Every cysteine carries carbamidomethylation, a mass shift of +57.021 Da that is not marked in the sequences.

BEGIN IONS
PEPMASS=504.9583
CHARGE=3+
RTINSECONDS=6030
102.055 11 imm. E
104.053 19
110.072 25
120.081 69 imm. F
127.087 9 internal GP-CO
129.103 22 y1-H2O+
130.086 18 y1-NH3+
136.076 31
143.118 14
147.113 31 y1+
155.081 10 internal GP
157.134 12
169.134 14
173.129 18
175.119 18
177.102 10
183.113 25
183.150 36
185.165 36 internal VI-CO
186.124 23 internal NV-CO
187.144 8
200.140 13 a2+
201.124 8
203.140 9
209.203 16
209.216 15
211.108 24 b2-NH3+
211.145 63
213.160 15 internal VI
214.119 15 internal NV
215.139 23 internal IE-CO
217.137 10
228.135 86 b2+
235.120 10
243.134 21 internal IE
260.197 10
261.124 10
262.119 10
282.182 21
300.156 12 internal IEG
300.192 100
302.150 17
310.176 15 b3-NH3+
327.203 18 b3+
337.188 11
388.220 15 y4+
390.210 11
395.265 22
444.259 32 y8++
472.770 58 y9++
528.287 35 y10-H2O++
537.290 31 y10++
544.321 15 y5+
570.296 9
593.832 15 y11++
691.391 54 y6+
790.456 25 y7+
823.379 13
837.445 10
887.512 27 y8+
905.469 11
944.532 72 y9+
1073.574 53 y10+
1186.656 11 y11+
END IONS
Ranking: {"LNVIEGPVFRPGSK": "99%"}
Modified residues: none
Theoretical neutral mass: 1511.8460 Da
Error: +4.7 ppm
Share of listed intensity explained: 60%
Neutral mass: 1511.853 Da
Stretches of unproven order: L1-N2, P11-S13

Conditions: Source organism: Homo sapiens. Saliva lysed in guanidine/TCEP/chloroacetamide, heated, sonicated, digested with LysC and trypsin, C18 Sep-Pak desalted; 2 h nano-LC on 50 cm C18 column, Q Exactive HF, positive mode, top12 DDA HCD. Conditions of this sample: material: stimulated saliva; extract: LysC and trypsin digest; method: nano-LC C18 reversed phase, Q Exactive HF, top12 DDA HCD. Ion dissociation was performed by HCD.